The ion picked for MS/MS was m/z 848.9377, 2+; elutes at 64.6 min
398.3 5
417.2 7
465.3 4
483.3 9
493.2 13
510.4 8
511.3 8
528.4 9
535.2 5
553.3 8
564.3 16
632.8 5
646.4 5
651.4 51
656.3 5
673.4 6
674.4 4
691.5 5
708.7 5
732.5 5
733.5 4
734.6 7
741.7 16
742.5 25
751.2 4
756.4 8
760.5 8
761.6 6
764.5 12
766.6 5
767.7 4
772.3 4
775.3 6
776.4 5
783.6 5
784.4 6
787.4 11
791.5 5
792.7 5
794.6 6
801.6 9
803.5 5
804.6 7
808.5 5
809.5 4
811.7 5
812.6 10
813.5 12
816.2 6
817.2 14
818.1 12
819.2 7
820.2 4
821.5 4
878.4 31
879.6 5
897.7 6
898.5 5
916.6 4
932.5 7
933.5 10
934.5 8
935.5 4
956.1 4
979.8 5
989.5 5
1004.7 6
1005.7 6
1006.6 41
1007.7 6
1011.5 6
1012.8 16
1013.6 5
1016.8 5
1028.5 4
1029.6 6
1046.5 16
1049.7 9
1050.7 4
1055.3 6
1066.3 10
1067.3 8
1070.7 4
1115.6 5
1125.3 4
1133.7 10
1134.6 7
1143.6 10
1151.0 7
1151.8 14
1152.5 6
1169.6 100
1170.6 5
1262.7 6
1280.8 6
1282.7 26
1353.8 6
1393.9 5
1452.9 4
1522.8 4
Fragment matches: [(1169.6, "y(9)+"), (651.4, "y(5)+"), (1006.6, "y(8)+"), (878.4, "y(7)+"), (1282.7, "y(10)+"), (1046.5, "b(10)+"), (564.3, "y(4)+"), (764.5, "y(6)+"), (933.5, "b(9)+"), (1133.7, "b(11)+"), (528.4, "b(6)+"), (510.4, "b(6)-H2O+"), (1134.6, "b(11)+ isotope"), (417.2, "y(3)+"), (1029.6, "b(10)-NH3+"), (1353.8, "y(11)+"), (1007.7, "y(8)+ isotope"), (673.4, "b(7)-H2O+"), (1280.8, "b(12)+"), (1262.7, "b(12)-H2O+"), (879.6, "y(7)+ isotope"), (1115.6, "b(11)-H2O+"), (989.5, "y(8)-NH3+"), (1170.6, "y(9)+ isotope"), (398.3, "b(5)-NH3+"), (1393.9, "b(13)+"), (691.5, "b(7)+"), (1028.5, "b(10)-H2O+"), (1522.8, "b(14)+")]
Top candidate: GTANAIYQNISFIER [confident]
Modified residues: none
Mass error: +1.7 ppm
Matched intensity: 46%
Bond coverage: 11 of 14
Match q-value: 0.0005
Residues whose order the peaks leave open: G1-N4

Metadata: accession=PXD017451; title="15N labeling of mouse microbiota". Recorded for this sample: organism: Mus musculus gut microbiota; material: stool; treatment: 15N-labelled diet; mixture: labelled sample plus unlabelled day 0 reference. Digestion protease: trypsin. Spectra from LTQ Orbitrap Elite, fragmentation method CID. The fragment scans are low resolution (about ±0.5 m/z).